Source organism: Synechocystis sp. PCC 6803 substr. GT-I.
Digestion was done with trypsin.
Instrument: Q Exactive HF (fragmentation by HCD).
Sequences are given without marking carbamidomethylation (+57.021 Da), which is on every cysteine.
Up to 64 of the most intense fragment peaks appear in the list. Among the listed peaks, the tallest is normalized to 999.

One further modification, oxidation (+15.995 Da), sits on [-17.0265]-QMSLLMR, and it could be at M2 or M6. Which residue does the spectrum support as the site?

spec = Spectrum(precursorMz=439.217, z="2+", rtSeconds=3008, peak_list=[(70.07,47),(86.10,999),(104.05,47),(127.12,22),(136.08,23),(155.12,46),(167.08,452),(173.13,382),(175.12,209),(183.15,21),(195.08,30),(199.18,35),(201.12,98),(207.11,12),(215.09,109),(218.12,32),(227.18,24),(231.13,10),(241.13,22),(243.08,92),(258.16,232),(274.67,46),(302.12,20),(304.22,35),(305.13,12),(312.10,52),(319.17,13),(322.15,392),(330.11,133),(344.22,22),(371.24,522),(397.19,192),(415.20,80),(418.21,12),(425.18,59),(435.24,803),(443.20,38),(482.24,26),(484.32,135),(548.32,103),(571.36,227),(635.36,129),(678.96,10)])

A modification at M6 accounts for y2 at 322.15, b3 at 330.11 and y3 at 435.24, whereas one at M2 does not. The location is M6: [-17.0265]-QMSLLM[+15.9949]R.

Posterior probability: 99%
Identified fragments: 86.10 is imm L/I, 104.05 is imm M, 173.13 is SL-CO internal, 175.12 is y1, 199.18 is LL-CO internal, 201.12 is SL internal, 215.09 is a2, 227.18 is LL internal, 243.08 is b2, 258.16 is y2-CH4SO, 274.67 is y4^2, 302.12 is a3, 305.13 is y2-NH3, 312.10 is b3-H2O, 322.15 is y2, 330.11 is b3, 371.24 is y3-CH4SO, 415.20 is a4, 418.21 is y3-NH3, 425.18 is b4-H2O, 435.24 is y3, 443.20 is b4, 484.32 is y4-CH4SO, 548.32 is y4, 571.36 is y5-CH4SO, 635.36 is y5